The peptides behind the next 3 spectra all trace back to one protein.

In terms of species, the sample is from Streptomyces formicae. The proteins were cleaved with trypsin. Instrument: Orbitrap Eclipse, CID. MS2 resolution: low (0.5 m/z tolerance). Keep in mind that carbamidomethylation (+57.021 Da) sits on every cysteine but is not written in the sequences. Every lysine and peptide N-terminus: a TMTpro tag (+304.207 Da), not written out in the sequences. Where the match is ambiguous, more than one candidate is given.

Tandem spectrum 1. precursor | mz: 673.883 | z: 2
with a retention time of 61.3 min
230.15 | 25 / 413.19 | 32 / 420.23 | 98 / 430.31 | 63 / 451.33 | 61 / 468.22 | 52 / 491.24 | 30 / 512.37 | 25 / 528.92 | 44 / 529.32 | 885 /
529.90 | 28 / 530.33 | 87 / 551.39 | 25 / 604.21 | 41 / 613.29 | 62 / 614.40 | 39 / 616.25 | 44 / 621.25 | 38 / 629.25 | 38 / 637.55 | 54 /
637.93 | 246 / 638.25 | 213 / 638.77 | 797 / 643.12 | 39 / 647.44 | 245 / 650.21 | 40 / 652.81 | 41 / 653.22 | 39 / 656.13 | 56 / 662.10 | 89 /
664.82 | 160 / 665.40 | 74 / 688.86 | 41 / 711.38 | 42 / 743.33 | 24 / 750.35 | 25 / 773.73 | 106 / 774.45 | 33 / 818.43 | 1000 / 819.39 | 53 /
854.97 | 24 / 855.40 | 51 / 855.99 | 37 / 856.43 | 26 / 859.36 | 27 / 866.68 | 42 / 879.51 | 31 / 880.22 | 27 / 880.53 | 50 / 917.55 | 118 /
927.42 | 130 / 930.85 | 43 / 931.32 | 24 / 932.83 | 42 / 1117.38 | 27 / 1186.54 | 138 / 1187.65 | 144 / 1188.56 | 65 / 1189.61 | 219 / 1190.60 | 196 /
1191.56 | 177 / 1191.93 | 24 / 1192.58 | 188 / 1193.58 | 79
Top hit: DALVDVPTGR (0.99)
Peak labels: [(413.19, "y(4)-NH3"), (420.23, "b(1)"), (430.31, "y(4)"), (491.24, "b(2)"), (512.37, "y(5)-NH3"), (529.32, "y(5)"), (604.21, "b(3)"), (664.82, "precursor-H2O++"), (743.33, "y(7)"), (818.43, "b(5)"), (819.39, "b(5) M+1"), (917.55, "b(6)"), (927.42, "y(9)")]

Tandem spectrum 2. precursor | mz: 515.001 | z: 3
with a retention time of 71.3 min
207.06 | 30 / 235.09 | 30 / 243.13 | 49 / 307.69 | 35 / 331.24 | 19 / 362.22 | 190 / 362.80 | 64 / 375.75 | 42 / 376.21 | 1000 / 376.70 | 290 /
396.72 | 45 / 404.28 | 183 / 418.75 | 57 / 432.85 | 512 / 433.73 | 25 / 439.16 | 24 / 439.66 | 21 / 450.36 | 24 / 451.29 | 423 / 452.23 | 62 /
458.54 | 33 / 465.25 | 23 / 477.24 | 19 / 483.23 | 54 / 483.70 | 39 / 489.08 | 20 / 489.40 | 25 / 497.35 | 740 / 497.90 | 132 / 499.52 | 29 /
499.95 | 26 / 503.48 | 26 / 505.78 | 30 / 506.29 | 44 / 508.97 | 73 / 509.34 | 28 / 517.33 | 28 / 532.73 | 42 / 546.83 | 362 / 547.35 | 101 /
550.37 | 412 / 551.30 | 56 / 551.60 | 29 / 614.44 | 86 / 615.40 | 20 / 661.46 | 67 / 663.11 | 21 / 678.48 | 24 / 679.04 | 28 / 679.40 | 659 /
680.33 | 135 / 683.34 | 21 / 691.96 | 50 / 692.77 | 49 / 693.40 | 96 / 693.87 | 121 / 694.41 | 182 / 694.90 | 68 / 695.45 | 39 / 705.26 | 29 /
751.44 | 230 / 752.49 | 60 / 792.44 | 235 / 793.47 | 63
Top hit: VLPHIEVK (0.99)
Peak labels: [(376.70, "b(4)++"), (396.72, "y(4)++"), (404.28, "b(1)"), (432.85, "b(5)++"), (451.29, "y(1)"), (452.23, "y(1) M+1"), (465.25, "y(5)++"), (497.35, "b(6)++"), (517.33, "b(2)"), (546.83, "b(7)++"), (550.37, "y(2)"), (551.30, "y(2) M+1"), (614.44, "b(3)"), (615.40, "b(3) M+1"), (679.40, "y(3)"), (680.33, "y(3) M+1"), (751.44, "b(4)"), (752.49, "b(4) M+1"), (792.44, "y(4)"), (793.47, "y(4) M+1")]

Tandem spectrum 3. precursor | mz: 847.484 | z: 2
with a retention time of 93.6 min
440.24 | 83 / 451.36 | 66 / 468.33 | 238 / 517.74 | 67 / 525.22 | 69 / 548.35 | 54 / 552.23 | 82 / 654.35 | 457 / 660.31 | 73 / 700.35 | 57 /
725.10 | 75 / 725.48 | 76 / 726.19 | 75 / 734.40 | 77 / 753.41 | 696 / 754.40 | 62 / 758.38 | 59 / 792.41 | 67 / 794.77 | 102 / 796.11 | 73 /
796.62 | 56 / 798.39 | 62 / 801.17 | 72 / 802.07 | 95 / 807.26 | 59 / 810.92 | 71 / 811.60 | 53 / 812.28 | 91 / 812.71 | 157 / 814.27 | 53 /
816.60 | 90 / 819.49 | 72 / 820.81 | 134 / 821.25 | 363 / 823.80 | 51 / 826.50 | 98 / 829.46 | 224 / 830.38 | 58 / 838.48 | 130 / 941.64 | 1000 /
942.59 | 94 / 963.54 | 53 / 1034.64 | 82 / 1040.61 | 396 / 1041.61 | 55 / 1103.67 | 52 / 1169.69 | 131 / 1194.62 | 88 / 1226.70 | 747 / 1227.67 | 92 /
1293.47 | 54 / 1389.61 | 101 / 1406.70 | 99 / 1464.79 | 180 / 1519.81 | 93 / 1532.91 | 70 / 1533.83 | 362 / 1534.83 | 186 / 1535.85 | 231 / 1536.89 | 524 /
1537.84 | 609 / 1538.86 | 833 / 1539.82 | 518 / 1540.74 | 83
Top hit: YGEVPLACVILR (0.99)
Peak labels: [(440.24, "a(1)"), (468.33, "b(1)"), (525.22, "b(2)"), (654.35, "b(3)"), (660.31, "y(5)"), (725.48, "a(4)"), (753.41, "b(4)"), (754.40, "b(4) M+1"), (826.50, "y(7)-H2O"), (838.48, "precursor-H2O++"), (941.64, "y(8)"), (942.59, "y(8) M+1"), (963.54, "b(6)"), (1034.64, "b(7)"), (1040.61, "y(9)"), (1041.61, "y(9) M+1"), (1169.69, "y(10)"), (1194.62, "b(8)"), (1226.70, "y(11)"), (1227.67, "y(11) M+1"), (1406.70, "b(10)"), (1519.81, "b(11)")]

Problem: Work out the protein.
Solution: Acetoacetyl-CoA synthetase / Long-chain-fatty-acid--CoA ligase (KY5_6528, A0A291QJ60).

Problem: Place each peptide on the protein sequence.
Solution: DALVDVPTGR (47-56), VLPHIEVK (371-378), YGEVPLACVILR (483-494).

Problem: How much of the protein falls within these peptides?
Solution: 30 of 549 residues covered (5%).